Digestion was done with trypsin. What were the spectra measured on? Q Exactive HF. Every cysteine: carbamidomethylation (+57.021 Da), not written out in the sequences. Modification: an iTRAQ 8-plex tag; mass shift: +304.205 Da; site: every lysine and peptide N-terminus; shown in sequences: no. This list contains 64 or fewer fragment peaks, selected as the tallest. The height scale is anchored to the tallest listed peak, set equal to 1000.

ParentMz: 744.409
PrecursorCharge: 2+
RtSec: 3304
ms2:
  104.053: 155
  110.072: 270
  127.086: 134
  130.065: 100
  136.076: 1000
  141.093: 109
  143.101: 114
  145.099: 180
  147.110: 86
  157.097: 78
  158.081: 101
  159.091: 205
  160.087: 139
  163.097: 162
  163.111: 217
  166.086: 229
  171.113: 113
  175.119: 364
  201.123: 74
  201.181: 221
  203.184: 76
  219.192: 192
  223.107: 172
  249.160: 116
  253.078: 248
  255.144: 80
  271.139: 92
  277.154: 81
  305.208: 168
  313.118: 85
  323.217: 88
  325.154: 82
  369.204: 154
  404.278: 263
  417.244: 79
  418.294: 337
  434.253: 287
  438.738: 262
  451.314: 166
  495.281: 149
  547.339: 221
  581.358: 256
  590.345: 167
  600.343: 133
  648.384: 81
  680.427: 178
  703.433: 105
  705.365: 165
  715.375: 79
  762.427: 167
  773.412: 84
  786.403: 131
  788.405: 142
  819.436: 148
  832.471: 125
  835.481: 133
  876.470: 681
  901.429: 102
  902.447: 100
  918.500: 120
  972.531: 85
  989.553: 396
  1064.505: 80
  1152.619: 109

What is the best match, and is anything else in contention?
EITNNLYLGF
Chance of being right: 0.99

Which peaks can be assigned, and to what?
136.076 immonium Y | 166.086 y1 | 223.107 y2 | 434.253 b1 | 547.339 b2 | 648.384 b3 | 762.427 b4 | 876.470 b5 | 972.531 b6-NH3 | 989.553 b6 | 1152.619 b7

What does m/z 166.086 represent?
m/z 166.086 is identified as y1, representing the last residue (F), charge 1+.